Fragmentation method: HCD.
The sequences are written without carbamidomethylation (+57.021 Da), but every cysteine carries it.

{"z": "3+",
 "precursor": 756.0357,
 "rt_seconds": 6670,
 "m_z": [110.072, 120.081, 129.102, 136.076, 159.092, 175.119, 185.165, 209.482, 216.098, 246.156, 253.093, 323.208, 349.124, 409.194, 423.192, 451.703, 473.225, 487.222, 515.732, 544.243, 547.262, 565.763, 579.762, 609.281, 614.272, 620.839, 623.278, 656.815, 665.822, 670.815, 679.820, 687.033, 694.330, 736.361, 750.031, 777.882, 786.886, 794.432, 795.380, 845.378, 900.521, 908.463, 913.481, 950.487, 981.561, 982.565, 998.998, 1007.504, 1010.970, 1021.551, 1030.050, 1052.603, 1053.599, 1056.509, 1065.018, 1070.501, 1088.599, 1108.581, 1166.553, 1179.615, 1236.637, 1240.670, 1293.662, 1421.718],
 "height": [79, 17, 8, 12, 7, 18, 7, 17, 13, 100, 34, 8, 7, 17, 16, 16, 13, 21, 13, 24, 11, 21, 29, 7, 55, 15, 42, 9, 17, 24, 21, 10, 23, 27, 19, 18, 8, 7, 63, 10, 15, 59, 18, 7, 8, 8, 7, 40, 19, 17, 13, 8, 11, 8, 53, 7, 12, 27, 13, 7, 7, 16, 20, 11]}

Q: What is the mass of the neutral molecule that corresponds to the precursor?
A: A neutral mass of 2265.085 Da follows from (m/z − 1.00728) × 3.

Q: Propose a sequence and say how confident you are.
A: HDNQRGHGAGGASILTFWDAR
Match confidence: near certain, 99%

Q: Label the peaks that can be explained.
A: immonium H (110.07), immonium F (120.08), immonium W (159.09), y1 (175.12), int(GAS) (216.10), y2 (246.16), b2 (253.09), b3-H2O (349.12), b7++ (423.19), b8++ (451.70), b9++ (487.22), b10++ (515.73), b11++ (544.24), y4 (547.26), b12++ (579.76), b13-H2O++ (614.27), b13++ (623.28), b14-H2O++ (670.82), b14++ (679.82), y5 (694.33), b15++ (736.36), precursor-H2O+++ (750.03), b16-H2O++ (777.88), b16++ (786.89), y6 (795.38), b7 (845.38), y7 (908.46), y18++ (950.49), y19-NH3++ (999.00), y19++ (1007.50), b19++ (1010.97), y8 (1021.55), y20-NH3++ (1056.51), y20++ (1065.02), y9 (1108.58), y10 (1179.62), y11 (1236.64), y12 (1293.66), y14 (1421.72)

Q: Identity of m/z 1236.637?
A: The m/z 1236.637 peak is y11, meaning the last 11 residues (GASILTFWDAR), charge 1+.

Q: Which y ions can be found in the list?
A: y1, y2, y4, y5, y6, y7, y8, y9, y10, y11, y12, y14, y18, y19 and y20.

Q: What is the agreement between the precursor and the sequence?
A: The theoretical value, m/z 756.0335, yields a relative error of +2.9 ppm.

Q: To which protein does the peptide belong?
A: Pancreatic alpha-amylase (AMY2A, P04746), residues 314 to 334; number of other genes with the same peptide: 4.